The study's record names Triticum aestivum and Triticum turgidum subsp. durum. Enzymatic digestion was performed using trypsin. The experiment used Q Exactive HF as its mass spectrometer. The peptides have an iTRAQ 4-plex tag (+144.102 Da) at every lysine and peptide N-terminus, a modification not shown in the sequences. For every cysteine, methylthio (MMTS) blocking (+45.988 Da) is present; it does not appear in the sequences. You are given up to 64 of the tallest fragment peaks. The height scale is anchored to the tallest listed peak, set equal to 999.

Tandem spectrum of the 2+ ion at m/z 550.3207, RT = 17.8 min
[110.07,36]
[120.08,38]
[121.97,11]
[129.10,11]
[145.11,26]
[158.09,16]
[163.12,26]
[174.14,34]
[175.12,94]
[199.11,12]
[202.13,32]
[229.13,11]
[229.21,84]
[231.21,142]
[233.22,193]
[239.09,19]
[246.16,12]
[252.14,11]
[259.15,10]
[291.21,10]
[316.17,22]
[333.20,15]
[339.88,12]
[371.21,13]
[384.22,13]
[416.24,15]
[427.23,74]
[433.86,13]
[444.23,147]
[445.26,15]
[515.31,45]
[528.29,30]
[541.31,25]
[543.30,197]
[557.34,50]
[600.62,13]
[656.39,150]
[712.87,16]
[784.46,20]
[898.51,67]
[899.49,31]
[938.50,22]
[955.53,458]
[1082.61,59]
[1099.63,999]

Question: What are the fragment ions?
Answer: 175.12 y1; 246.16 y2; 557.34 y5; 784.46 y7; 898.51 y9; 202.13 b1; 259.15 b2; 316.17 b3; 444.23 b4; 543.30 b5; 656.39 b6; 158.09 y1-NH3; 229.13 y2-NH3; 427.23 y4-NH3; 384.22 y7-NH3²⁺; 174.14 a1; 416.24 a4; 515.31 a5; 541.31 precursor-H2O²⁺; 1099.63 precursor; 145.11 cleaved tag

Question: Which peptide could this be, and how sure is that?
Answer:
1) GGGQVIPTAR (99%)

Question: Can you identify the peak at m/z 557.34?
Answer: For m/z 557.34, the assignment is y5: the last 5 residues (IPTAR), charge 1+.

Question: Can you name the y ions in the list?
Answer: y1, y2, y5, y7 and y9.